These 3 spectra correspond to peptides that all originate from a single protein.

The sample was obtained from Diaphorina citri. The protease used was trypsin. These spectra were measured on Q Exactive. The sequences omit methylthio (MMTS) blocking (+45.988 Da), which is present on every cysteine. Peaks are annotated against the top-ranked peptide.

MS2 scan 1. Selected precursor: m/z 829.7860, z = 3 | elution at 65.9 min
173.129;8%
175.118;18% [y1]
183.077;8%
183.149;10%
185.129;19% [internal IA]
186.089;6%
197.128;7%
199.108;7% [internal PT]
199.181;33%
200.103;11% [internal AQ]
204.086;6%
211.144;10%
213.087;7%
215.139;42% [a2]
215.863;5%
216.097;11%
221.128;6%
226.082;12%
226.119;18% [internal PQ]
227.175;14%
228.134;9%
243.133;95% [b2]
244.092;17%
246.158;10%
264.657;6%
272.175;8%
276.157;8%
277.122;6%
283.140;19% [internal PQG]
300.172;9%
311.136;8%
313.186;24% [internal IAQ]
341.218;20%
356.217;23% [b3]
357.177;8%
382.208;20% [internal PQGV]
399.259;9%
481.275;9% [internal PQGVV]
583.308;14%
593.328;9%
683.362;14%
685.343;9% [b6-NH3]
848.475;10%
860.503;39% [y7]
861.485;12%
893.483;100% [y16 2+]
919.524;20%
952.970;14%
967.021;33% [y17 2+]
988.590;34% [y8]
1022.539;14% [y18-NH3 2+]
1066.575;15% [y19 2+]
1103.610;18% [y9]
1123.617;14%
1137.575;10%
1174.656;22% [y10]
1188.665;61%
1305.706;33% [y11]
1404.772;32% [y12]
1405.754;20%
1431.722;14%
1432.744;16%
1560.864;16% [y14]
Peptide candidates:
  LEIAQFPQGVVMADKPTQFLVR | 99%

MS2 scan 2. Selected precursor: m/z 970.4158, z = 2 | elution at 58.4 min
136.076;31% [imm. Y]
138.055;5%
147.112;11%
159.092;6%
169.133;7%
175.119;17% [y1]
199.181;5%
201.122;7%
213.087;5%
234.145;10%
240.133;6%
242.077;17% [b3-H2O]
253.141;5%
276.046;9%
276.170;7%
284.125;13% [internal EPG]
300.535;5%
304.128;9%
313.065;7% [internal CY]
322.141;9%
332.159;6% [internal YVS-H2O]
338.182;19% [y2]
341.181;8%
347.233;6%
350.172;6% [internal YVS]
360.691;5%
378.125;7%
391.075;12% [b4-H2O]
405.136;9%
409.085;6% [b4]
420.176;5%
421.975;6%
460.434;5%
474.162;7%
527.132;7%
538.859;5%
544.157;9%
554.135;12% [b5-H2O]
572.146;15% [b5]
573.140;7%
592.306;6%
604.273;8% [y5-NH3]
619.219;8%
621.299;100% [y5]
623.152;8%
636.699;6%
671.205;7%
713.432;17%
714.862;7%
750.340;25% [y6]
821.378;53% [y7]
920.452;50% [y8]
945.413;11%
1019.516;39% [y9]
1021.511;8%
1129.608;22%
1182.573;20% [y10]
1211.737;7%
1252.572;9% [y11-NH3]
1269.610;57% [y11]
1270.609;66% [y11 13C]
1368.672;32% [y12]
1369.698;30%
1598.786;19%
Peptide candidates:
  DGSCYVSYVVAEPGEYR | 99%

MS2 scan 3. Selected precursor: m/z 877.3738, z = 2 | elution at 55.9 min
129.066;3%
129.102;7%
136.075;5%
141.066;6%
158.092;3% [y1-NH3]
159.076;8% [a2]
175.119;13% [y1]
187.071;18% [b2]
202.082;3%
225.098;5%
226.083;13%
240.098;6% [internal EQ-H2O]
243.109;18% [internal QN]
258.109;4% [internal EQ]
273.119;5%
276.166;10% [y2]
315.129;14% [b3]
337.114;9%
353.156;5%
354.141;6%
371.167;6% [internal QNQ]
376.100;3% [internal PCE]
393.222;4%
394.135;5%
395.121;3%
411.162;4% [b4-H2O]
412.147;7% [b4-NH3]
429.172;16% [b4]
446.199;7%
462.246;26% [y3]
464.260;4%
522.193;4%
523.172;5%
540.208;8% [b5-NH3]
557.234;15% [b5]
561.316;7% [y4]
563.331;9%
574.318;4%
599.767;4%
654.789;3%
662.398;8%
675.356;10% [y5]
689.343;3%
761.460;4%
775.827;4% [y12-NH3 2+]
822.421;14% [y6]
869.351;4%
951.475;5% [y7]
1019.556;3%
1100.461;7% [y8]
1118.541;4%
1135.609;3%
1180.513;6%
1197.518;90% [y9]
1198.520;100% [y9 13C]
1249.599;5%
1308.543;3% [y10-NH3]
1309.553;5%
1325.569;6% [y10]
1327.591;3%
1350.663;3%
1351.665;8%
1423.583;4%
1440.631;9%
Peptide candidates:
  GEQNQPCEFNVWTR | 99%

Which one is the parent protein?
Filamin-A (LOC103518042, A0A3Q0JBD9).

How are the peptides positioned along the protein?
GEQNQPCEFNVWTR (224-237), DGSCYVSYVVAEPGEYR (263-279), LEIAQFPQGVVMADKPTQFLVR (308-329).

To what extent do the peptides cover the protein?
The coverage comes to 53 of 616 residues, or 9%.